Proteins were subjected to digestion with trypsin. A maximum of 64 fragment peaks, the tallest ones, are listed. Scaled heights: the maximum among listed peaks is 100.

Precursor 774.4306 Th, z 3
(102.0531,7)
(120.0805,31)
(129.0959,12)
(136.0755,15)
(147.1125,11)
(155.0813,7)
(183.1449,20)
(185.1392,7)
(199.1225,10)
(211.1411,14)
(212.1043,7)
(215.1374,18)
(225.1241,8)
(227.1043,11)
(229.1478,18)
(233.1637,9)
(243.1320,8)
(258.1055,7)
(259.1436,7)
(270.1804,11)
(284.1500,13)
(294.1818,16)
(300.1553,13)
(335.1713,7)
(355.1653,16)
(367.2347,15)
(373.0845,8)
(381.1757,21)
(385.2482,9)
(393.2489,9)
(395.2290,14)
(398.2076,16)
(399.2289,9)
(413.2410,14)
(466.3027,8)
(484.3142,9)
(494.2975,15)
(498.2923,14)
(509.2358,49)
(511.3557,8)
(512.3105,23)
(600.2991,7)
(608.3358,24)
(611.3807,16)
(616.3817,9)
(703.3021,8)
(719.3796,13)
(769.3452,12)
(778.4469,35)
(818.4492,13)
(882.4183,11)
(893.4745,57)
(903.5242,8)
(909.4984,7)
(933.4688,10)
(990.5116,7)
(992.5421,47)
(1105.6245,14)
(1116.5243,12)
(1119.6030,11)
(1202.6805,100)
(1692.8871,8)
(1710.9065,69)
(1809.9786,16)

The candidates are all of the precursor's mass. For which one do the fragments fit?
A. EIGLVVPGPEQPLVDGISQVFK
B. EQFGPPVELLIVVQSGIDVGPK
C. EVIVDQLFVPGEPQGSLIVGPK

A, which is EIGLVVPGPEQPLVDGISQVFK. b and y ions with a match: 17 for A, 2 for B and 2 for C.

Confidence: high, 99%
Ions assigned: y1 at 147.1125, y2 at 294.1818, y3 at 393.2489, y5 at 608.3358, y7 at 778.4469, y8 at 893.4745, y9 at 992.5421, y10 at 1105.6245, y11 at 1202.6805, y16 at 1710.9065, y17 at 1809.9786, b2 at 243.1320, b3 at 300.1553, b4 at 413.2410, b5 at 512.3105, b6 at 611.3807, b11 at 1119.6030, y16-H2O at 1692.8871, b2-H2O at 225.1241, b4-H2O at 395.2290, b5-H2O at 494.2975, a1 at 102.0531, a2 at 215.1374, a4 at 385.2482, a5 at 484.3142, int. PG at 155.0813, int. PE at 227.1043, int. GLV at 270.1804, int. PGPE at 381.1757, int. PGPEQ at 509.2358, imm. F at 120.0805